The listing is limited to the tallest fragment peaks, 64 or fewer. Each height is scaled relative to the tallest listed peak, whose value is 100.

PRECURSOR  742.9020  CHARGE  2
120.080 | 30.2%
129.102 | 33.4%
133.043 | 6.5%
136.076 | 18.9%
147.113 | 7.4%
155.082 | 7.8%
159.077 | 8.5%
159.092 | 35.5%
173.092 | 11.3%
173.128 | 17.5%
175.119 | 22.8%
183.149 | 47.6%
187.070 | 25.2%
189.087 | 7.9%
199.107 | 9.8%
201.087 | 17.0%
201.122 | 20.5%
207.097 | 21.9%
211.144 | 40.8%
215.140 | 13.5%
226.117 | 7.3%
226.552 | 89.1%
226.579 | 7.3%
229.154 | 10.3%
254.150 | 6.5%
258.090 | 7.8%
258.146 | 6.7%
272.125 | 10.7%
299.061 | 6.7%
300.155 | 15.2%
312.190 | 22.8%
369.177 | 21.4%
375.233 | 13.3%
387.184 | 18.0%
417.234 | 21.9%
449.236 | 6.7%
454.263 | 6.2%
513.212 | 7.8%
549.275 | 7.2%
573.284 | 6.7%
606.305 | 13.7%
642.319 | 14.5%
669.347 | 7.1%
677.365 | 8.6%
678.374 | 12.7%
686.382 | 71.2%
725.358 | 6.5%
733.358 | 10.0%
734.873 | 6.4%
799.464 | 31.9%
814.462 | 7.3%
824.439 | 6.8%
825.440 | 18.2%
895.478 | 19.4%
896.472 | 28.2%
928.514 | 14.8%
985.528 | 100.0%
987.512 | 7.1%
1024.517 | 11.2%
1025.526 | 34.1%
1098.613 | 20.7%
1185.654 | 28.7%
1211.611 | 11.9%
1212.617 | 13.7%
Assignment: GEISLGEIPVDLSR
Probability correct: 0.99
Theoretical neutral mass: 1483.7882 Da
Cleavages seen: 10 of 13
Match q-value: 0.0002
Protein match: SMODS-associated and fused to various effectors domain-containing protein (Ferpe_1557, H9UDN1)
Protein positions: 21-34
Species: Fervidobacterium pennivorans
Precursor neutral mass: 1483.789 Da
Peak annotations:
y1: 175.12
y3: 375.23
y6: 686.38
y7: 799.46
y8: 928.51
y9: 985.53
y10: 1098.61
y11: 1185.65
b2: 187.07
b3: 300.16
b4: 387.18
b9: 896.47
y6-NH3: 669.35
b4-H2O: 369.18
a2: 159.08
int. SLG: 258.15

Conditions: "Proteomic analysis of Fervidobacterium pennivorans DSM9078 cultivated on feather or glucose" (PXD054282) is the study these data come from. organism=Fervidobacterium pennivorans DSM 9078. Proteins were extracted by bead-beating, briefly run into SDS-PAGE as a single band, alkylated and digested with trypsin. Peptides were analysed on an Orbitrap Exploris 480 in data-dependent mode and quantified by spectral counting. Cleavage enzyme: trypsin. The experiment used Orbitrap Exploris 480 as its mass spectrometer.